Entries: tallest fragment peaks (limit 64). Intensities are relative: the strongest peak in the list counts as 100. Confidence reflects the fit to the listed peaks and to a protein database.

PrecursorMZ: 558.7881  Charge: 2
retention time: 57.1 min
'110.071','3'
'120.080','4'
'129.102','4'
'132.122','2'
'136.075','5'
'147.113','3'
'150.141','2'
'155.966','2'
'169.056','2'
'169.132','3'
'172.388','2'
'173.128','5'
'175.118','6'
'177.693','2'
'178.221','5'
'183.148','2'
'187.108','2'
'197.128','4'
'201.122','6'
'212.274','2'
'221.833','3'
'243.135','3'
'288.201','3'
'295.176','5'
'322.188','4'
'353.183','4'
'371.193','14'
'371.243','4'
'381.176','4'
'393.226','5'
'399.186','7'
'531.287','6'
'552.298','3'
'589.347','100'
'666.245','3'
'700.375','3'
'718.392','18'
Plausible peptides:
#1 [Gln->pyro-Glu]-QSSLEPVAFR - very strong
Modified residues: cyclisation to pyroglutamate on the N-terminus; Formula: C50H77N13O16; Precursor error: +0.5 ppm; Explained intensity: 75%; Cleavages seen: 5 of 9; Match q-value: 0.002; Source protein: Coronin-7 (CORO7, P57737); Organism: Homo sapiens
Identified fragments: 175.118 = y1, 322.188 = y2, 393.226 = y3, 589.347 = y5, 295.176 = y5++, 718.392 = y6, 399.186 = b4, 700.375 = y6-H2O, 381.176 = b4-H2O, 371.193 = a4, 169.132 = internal PV-CO, 173.128 = internal SL-CO, 197.128 = internal PV, 201.122 = internal SL, 243.135 = internal LE, 120.080 = F immonium

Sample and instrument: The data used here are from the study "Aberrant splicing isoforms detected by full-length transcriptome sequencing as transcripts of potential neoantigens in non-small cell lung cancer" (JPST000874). Sample source (organism): Homo sapiens. Cell lysates digested with Lys-C/trypsin using phase-transfer surfactant protocol, peptides fractionated into eight SCX-StageTip fractions, desalted; nanoLC C18 (acetic acid/ACN gradient) on Orbitrap Fusion Lumos, HCD data-dependent MS2. Recorded for this sample: material: cultured cells; health: non-small cell lung cancer; strain: VMRC-LCD; extract: tryptic peptides, SCX-StageTip fractionated. The protease here was trypsin. The data come from Orbitrap Fusion Lumos.